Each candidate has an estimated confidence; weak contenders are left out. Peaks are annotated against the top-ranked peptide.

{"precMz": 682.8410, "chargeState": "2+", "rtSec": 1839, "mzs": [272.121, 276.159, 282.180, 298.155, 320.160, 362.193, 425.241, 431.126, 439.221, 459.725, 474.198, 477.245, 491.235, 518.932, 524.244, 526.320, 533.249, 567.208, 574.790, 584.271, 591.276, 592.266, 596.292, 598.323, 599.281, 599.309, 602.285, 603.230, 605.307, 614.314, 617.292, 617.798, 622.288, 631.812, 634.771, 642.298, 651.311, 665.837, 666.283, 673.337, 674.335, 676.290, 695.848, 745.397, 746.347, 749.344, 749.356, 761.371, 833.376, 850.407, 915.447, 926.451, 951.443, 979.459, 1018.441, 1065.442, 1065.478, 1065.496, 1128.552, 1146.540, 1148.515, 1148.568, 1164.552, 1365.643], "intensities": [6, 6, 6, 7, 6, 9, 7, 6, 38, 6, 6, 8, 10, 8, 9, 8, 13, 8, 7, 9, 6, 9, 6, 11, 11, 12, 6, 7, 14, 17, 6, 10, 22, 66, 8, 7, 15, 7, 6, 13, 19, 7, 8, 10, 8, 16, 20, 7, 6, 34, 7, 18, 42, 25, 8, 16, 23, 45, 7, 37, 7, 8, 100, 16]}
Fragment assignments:
276.159	y2
282.180	b3-H2O
439.221	y3
524.244	y8-H2O 2+
533.249	y8 2+
584.271	y4-H2O
598.323	b6-H2O
599.309	b6-NH3
602.285	y4
674.335	p-NH3 2+
745.397	b7-H2O
749.356	y5
833.376	y6-NH3
850.407	y6
926.451	b8
951.443	y7
1065.496	y8
1146.540	y9-H2O
1164.552	y9
Plausible peptides:
* TVVNTTFYYEK (prob. 99%)
Mods: none; Chemical formula: C64H93N13O20; Theoretical neutral mass: 1363.6660 Da; Precursor mass error: +1.1 ppm; Bonds covered: 8 of 10; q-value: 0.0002; Source protein: TonB-dependent maltose outer membrane transporter malA (malA, A0A0H3C8W8); Location: 815-825; Observed mass: 1363.667 Da; Order not shown by the fragments: T1-V2, E10-K11

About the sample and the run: In terms of species, the sample is from Caulobacter vibrioides NA1000. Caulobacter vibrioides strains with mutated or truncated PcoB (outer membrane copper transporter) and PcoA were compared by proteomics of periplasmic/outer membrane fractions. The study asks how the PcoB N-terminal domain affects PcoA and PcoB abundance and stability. Recorded for this sample: strain: NA1000; medium: PYE. Digestion was done with trypsin. Mass spectrometer: timsTOF Pro.